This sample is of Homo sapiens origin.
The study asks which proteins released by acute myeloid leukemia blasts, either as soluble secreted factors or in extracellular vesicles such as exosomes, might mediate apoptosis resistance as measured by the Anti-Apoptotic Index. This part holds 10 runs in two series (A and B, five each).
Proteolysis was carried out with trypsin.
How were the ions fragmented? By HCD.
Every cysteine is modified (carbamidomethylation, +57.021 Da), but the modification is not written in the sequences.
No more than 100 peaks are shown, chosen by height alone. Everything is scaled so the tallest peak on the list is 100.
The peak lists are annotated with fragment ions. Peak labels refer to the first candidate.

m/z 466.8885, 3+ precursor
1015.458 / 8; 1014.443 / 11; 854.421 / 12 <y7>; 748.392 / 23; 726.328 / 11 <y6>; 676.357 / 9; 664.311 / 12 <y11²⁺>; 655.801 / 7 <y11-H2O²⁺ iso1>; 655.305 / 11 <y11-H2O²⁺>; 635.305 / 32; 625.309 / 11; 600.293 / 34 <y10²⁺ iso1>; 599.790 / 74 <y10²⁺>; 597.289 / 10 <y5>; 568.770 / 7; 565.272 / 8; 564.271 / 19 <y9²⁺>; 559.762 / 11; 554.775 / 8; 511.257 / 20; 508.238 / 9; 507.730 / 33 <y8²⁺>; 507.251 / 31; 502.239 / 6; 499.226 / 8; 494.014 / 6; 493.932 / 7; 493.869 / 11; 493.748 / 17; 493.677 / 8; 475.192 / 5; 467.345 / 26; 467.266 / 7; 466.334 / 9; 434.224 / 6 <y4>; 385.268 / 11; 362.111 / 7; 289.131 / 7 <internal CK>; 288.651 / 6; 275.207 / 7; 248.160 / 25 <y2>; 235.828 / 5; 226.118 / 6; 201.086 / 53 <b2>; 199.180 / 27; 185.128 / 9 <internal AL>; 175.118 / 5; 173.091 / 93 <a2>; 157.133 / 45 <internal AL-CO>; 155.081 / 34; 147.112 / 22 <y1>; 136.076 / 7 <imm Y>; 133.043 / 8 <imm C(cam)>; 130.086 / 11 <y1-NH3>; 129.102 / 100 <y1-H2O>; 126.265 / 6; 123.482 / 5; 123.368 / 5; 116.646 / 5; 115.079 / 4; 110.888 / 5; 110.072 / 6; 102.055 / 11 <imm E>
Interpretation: AEALCKEYGETK 99%
Modified residues: only the fixed ones; Calculated monoisotopic mass: 1397.6497 Da; Intensity explained: 58%; Protein: BRO1 domain-containing protein BROX (BROX, Q5VW32); Taxon: Homo sapiens; Neutral mass: 1397.644 Da; Order not shown by the fragments: G9-E10